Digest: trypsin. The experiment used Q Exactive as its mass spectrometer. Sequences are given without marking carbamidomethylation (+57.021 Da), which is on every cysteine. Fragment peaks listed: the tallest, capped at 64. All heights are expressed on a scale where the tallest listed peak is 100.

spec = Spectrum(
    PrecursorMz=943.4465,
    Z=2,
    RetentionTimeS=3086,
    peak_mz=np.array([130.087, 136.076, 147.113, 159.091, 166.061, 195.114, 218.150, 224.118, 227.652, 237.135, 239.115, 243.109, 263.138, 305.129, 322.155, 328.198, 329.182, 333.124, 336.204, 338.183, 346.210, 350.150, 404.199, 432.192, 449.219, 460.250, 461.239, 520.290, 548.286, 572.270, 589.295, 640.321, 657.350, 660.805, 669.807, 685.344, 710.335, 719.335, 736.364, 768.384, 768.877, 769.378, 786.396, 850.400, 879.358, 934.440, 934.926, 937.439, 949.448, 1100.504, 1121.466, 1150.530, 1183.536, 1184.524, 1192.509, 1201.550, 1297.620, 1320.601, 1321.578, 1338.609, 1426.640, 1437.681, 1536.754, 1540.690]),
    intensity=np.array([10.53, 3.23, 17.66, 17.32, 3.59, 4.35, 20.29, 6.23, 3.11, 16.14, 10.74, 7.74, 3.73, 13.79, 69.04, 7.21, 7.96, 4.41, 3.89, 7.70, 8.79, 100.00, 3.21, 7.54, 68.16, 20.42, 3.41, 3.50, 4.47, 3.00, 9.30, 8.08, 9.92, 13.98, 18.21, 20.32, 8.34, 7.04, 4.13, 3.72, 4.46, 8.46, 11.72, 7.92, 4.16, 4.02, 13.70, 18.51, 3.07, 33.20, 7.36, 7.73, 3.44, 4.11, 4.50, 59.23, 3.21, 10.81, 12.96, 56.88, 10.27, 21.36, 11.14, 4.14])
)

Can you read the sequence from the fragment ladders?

The precursor's neutral mass is 1884.878 Da, given m/z 943.4465 and charge 2+.

In the y series, reading runs from the C-terminus and begins at water plus a proton (19.018):
y1 147.113: +128.095 = K
y2 218.150: +71.037 = A
y3 346.210: +128.060 = Q
y4 460.250: +114.040 = N
y5 589.295: +129.045 = E
y6 736.364: +147.069 = F
y7 850.400: +114.036 = N
y8 937.439: +87.039 = S
y9 1100.504: +163.065 = Y
y10 1201.550: +101.046 = T
y11 1338.609: +137.059 = H
y12 1437.681: +99.072 = V
y13 1536.754: +99.073 = V
What is left from the last y ion to MH+: 349.13 = a gap, perhaps W + Y

The b ladder begins at 1.007 (a proton) and is read from the N-terminus:
b2 350.150: +349.143 = a gap, perhaps W + Y
b3 449.219: +99.069 = V
b4 548.286: +99.067 = V
b5 685.344: +137.058 = H
b6 786.396: +101.052 = T
b7 949.448: +163.052 = Y
b9 1150.530: +201.082 = a gap, perhaps N + S
b11 1426.640: +276.110 = a gap, perhaps E + F
b12 1540.690: +114.050 = N
From the end of the b ladder to the whole peptide (MH+, less water): 327.19 = a gap, left open

The steps fix <gap 349.143>VVHTYSNFENQAK, where a mass stands for residues that they leave open.

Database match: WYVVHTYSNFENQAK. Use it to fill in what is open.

- WY: calculated 349.143, observed 349.143
The peptide's calculated mass is 1884.879 Da.

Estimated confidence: 99%
Fragment assignments: 130.09 y1-NH3 | 136.08 immonium Y | 147.11 y1 | 159.09 immonium W | 218.15 y2 | 237.14 internal VH | 239.12 internal HT | 243.11 internal NQ | 263.14 internal YV | 322.16 a2 | 328.20 y3-H2O | 329.18 y3-NH3 | 336.20 internal VVH | 338.18 internal VHT | 346.21 y3 | 350.15 b2 | 449.22 b3 | 460.25 y4 | 520.29 a4 | 548.29 b4 | 572.27 y5-NH3 | 589.30 y5 | 657.35 a5 | 660.81 y11-H2O^2+ | 669.81 y11^2+ | 685.34 b5 | 710.34 y12-H2O^2+ | 719.34 y12^2+ | 736.36 y6 | 768.38 b6-H2O | 768.88 y13^2+ | 786.40 b6 | 850.40 y7 | 934.44 prec-H2O^2+ | 934.93 prec-NH3^2+ | 937.44 y8 | 949.45 b7 | 1100.50 y9 | 1150.53 b9 | 1183.54 y10-H2O | 1184.52 y10-NH3 | 1201.55 y10 | 1320.60 y11-H2O | 1321.58 y11-NH3 | 1338.61 y11 | 1426.64 b11 | 1437.68 y12 | 1536.75 y13 | 1540.69 b12